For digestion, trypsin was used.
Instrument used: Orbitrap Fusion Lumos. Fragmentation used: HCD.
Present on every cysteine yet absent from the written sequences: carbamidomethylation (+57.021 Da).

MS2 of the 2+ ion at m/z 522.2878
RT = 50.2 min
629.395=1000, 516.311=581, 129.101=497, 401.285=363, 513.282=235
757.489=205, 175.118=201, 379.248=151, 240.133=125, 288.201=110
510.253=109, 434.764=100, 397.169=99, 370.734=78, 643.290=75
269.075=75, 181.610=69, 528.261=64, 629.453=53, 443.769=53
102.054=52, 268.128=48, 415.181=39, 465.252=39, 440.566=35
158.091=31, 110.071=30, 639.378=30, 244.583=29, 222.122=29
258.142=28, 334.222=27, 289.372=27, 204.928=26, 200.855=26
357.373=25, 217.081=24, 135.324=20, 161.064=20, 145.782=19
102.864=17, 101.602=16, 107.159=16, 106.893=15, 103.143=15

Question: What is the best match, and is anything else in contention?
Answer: (+27.99)-EEKLDILR (0.85); else something else (0.15)

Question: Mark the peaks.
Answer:
| m/z | ion |
|---|---|
| 175.12 | y1 |
| 288.20 | y2 |
| 401.29 | y3 |
| 516.31 | y4 |
| 629.40 | y5 |
| 757.49 | y6 |
| 379.25 | y6²⁺ |
| 443.77 | y7²⁺ |
| 415.18 | b3 |
| 528.26 | b4 |
| 643.29 | b5 |
| 158.09 | y1-NH3 |
| 370.73 | y6-NH3²⁺ |
| 434.76 | y7-H2O²⁺ |
| 269.08 | b2-H2O |
| 397.17 | b3-H2O |
| 510.25 | b4-H2O |
| 513.28 | precursor-H2O²⁺ |
| 240.13 | internal EK-H2O |
| 258.14 | internal EK |
| 102.05 | imm. E |

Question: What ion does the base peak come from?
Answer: m/z 629.395 is labelled y5, which refers to the last 5 residues (LDILR), charge 1+.

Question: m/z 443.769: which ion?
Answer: m/z 443.769 = y7²⁺; the last 7 residues (EKLDILR), charge 2+.

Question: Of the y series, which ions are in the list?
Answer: y1, y2, y3, y4, y5, y6 and y7.